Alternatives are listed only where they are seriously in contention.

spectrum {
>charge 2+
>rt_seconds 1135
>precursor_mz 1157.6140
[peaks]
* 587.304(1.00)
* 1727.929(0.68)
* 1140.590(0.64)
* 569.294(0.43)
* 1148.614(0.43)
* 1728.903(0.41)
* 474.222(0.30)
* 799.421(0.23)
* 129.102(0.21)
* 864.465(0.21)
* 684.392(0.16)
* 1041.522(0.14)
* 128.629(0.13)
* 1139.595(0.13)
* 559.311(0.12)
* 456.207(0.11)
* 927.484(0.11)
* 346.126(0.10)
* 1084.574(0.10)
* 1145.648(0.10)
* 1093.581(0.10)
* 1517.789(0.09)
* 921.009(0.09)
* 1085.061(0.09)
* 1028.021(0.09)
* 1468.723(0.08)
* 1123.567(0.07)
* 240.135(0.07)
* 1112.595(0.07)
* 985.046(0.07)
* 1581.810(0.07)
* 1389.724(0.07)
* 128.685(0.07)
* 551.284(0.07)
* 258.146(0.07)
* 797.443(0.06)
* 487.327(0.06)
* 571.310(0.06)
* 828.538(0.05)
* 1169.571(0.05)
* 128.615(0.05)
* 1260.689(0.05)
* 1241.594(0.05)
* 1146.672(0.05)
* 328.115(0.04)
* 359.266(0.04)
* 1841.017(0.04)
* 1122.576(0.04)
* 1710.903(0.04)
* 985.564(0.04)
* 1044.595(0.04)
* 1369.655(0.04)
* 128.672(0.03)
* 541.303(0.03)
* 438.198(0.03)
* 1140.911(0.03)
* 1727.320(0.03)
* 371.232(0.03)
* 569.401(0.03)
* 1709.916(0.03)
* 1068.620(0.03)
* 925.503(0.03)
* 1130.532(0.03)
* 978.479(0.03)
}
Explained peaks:
129.102,y1-H2O
240.135,internal EK-H2O
258.146,internal EK
328.115,b3-H2O
346.126,b3
359.266,y3
371.232,internal EKI
456.207,b4-H2O
474.222,b4
487.327,y4
559.311,a5
569.294,b5-H2O
587.304,b5
797.443,b7
828.538,y7
864.465,y15^2+
921.009,y16^2+
925.503,b8
978.479,b17^2+
985.046,y17^2+
1028.021,b18^2+
1044.595,y9
1084.574,b19^2+
1145.648,y10
1148.614,p-H2O^2+
1169.571,b10
1260.689,y11
1389.724,y12
1517.789,y13
1709.916,y15-H2O
1710.903,y15-NH3
1727.929,y15
1841.017,y16
ID: ESEKIPIQEDTSENKVQVIK
Probability correct: 99%
PTMs: none; Monoisotopic mass: 2313.2064 Da; Precursor mass error: +3.1 ppm; Bonds covered: 13 of 19; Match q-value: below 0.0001; Observed mass: 2313.213 Da

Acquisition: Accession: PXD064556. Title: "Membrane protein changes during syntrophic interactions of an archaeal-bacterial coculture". Species listed for the study: Nitratidesulfovibrio vulgaris str. Hildenborough and Methanococcus maripaludis S2. Sample conditions: treatment: monoculture; material: whole cells; medium: CCMA medium, anaerobic, 37 °C; time: stationary phase. Digestion enzyme: trypsin. Acquisition: HCD on Orbitrap Exploris 480.